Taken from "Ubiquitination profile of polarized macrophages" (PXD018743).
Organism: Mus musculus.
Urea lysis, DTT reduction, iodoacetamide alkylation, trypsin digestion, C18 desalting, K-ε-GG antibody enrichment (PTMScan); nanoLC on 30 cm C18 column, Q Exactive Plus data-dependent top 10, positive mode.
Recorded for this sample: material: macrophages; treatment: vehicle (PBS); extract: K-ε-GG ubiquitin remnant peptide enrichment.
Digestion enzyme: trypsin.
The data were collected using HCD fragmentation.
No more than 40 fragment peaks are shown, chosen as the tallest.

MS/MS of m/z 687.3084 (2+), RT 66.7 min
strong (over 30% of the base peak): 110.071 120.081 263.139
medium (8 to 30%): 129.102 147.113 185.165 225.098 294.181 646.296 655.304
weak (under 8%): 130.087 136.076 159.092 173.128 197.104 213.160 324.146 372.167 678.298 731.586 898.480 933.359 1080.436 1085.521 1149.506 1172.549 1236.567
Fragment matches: {"H immonium": 110.071, "F immonium": 120.081, "y1-H2O": 129.102, "y1-NH3": 130.087, "y1": 147.113, "W immonium": 159.092, "a2": 197.104, "b2": 225.098, "y2": 294.181, "b3": 372.167, "parent-H2O++": 678.298, "b7": 933.359, "b8": 1080.436, "y8-CH4SO": 1085.521, "y8": 1149.506, "y9-CH4SO": 1172.549}
What it could be:
1. HSFM[+15.9949]WNNFFK (prob. 98%)
Mods: oxidation on M4
Theoretical neutral mass: 1372.6023 Da
Explained intensity: 59%
Bond coverage: 5 of 9
Neutral mass: 1372.602 Da
Specificity: one end was not made by the enzyme
Order taken from the database: H1-S2, M4-N7